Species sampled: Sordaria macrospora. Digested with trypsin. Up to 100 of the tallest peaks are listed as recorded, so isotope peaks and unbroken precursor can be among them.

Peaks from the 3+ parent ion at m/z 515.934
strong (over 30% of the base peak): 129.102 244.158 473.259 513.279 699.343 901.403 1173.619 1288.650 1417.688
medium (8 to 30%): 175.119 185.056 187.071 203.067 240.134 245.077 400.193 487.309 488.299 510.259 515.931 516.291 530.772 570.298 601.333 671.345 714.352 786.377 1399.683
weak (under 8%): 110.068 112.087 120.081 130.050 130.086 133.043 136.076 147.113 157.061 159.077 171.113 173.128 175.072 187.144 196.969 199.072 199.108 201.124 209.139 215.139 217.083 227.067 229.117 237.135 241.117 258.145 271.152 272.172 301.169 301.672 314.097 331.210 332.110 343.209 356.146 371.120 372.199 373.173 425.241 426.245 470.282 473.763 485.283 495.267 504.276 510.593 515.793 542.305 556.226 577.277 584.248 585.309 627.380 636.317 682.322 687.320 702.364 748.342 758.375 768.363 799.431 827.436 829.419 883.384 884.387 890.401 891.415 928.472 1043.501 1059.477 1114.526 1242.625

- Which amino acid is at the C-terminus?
  R, arginine.

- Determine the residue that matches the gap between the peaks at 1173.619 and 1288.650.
  The residue matching the gap of 115.031 is aspartate (D), residue mass 115.027.

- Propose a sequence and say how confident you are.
  KEDLDTLEDGVRR (very high, 99%)

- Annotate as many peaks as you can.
  112.087: Imm-R-17; 175.119: y1; 187.144: int(TL-28); 199.072: int(DT-18); 201.124: int(DL-28); 215.139: int(TL); 217.083: int(DT); 227.067: int(ED-18); 229.117: int(DL); 240.134: b2-18; 241.117: b2-17; 244.158: y4^2; 245.077: int(ED); 258.145: b2; 301.672: y5^2; 356.146: b3-17; 373.173: b3; 470.282: y4-17; 473.259: y8^2; 473.763: y8^2 isotope; 487.309: y4; 510.259: precursor-17^3; 510.593: precursor-17^3 isotope; 515.931: precursor^3; 530.772: y9^2; 585.309: y5-17; 636.317: y11-17^2; 714.352: y6-17; 827.436: y7-17; 1043.501: y9-17; 1059.477: b9; 1173.619: y10; 1288.650: y11; 1399.683: y12-18; 1417.688: y12
Probably co-isolated: KFDHGYPTPSLER/3 at m/z 516.26, with 504.276: y4; 601.333: y5; 748.342: b6; 799.431: y7